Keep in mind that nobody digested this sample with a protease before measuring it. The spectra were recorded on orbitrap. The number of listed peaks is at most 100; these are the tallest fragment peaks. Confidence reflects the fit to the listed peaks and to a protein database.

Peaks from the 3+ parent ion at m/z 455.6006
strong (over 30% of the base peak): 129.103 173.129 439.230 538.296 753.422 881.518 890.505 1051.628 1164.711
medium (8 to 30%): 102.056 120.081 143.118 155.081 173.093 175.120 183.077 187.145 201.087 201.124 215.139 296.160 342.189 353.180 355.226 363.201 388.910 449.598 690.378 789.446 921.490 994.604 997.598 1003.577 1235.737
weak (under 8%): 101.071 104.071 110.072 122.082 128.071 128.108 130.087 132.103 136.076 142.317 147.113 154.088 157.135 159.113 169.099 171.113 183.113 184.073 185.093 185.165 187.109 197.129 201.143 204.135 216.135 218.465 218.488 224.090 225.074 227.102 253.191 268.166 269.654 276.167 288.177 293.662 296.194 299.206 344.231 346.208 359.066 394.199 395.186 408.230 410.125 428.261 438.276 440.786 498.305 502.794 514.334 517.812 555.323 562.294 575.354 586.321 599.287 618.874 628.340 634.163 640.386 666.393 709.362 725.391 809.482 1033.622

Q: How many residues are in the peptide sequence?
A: Its length is 12 residues.

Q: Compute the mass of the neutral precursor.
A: 1363.780 Da, which is the difference m/z − 1.00728 multiplied by 3.

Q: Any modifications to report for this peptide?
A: None to report.

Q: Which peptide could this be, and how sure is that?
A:
* EALGIKSKVYTR: 0.99

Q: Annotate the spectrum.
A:
- a1, 102.06
- imm Y, 136.08
- int. LG-CO, 143.12
- int. LG, 171.11
- a2, 173.09
- y1, 175.12
- b2-H2O, 183.08
- b2, 201.09
- int. KS, 216.14
- y4^2, 269.65
- y2, 276.17
- b3-H2O, 296.16
- int. GIK, 299.21
- int. KSK, 344.23
- b4-H2O, 353.18
- y10^3, 388.91
- y3, 439.23
- prec-H2O^3, 449.60
- y9-NH3^2, 517.81
- y4, 538.30
- y5, 666.39
- y6, 753.42
- b8-H2O, 809.48
- y7, 881.52
- y8, 994.60
- y9-H2O, 1033.62
- y9, 1051.63
- y10, 1164.71
- y11, 1235.74